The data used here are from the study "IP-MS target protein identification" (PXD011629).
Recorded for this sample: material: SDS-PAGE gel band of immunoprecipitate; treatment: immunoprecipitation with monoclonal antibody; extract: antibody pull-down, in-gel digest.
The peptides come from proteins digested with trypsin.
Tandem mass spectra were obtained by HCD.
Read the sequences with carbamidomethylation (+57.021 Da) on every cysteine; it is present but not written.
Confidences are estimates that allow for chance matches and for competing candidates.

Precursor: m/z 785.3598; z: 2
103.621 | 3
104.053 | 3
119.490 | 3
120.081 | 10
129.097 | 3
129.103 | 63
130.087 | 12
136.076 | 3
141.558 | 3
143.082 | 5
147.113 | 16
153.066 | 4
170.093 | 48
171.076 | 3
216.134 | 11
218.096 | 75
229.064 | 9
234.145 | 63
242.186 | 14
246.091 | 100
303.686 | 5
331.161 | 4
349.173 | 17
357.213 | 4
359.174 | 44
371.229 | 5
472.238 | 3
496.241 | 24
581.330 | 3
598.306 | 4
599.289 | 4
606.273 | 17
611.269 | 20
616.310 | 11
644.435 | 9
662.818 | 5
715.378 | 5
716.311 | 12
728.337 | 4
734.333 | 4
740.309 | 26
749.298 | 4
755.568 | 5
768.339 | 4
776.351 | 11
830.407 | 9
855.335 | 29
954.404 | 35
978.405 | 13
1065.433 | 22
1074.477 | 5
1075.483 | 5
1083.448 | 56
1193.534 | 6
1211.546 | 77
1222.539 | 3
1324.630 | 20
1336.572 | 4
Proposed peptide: NMIKEVDEDFDSK, probability 0.99
Modifications: none
Calculated mass: 1568.7028 Da
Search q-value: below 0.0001
From protein: EF-hand domain-containing protein D2 (EFHD2, Q96C19)
Protein positions: 135-147
Organism: Homo sapiens
Observed mass: 1568.705 Da
Fragment assignments:
mz,ion
104.053,Imm-M
120.081,Imm-F
129.103,y1-H2O
130.087,y1-NH3
147.113,y1
216.134,y2-H2O
218.096,a2
229.064,b2-NH3
234.145,y2
242.186,internal-IK
246.091,b2
331.161,y3-H2O
349.173,y3
357.213,internal-KEV
359.174,b3
371.229,internal-IKE
472.238,internal-KEVD
496.241,y4
598.306,b5-H2O
599.289,b5-NH3
606.273,y10²⁺
611.269,y5
616.310,b5
662.818,y11²⁺
715.378,b6
728.337,y12²⁺
740.309,y6
776.351,precursor-H2O²⁺
830.407,b7
855.335,y7
954.404,y8
1065.433,y9-H2O
1074.477,b9
1075.483,b9 13C
1083.448,y9
1193.534,y10-H2O
1211.546,y10
1324.630,y11
1336.572,b11